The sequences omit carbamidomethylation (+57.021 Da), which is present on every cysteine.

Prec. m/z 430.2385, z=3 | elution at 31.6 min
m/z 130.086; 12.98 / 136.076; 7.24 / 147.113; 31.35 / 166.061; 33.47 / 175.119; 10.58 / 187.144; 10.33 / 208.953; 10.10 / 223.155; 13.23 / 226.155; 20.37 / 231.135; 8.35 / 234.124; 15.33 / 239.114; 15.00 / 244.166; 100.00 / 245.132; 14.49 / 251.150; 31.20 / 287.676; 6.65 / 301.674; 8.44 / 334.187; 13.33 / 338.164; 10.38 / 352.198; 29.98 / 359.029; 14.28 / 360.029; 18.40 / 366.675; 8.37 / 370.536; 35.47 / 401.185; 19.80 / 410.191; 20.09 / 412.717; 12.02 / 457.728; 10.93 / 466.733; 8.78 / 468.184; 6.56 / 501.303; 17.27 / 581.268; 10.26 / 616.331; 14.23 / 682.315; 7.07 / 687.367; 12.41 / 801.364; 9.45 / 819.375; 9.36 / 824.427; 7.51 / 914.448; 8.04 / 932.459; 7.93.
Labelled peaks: y1-17 at 130.086; y1 at 147.113; a2 at 223.155; y2-18 at 226.155; int(HT) at 239.114; y2 at 244.166; b2 at 251.150; b5(2+) at 301.674; b3-18 at 334.187; b3 at 352.198; y8(2+) at 412.717; b9-18(2+) at 457.728; b9(2+) at 466.733; y5 at 501.303; y6 at 616.331; y7 at 687.367; y8 at 824.427; b9-18 at 914.448; b9 at 932.459
Sequences that fit: {"IHTIHAN(+0.98)GSLPK": "very high"}
PTMs: deamidation on N7; Calculated mass: 1287.6935 Da; Intensity explained: 57%; Bond coverage: 9 of 11; Species: Homo sapiens; Observed mass: 1287.694 Da; Residues whose order the peaks leave open: I1-H2, G8-S9

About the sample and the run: The sample material stems from Homo sapiens. Sample details: clinical group: histologically normal; time: fetal; material: ovary; extract: SDS-PAGE gel protein fractionation; method: gel fractionation, LTQ Orbitrap Velos; fraction: 16. Peptides were generated by digestion with trypsin. The fragmentation method was HCD.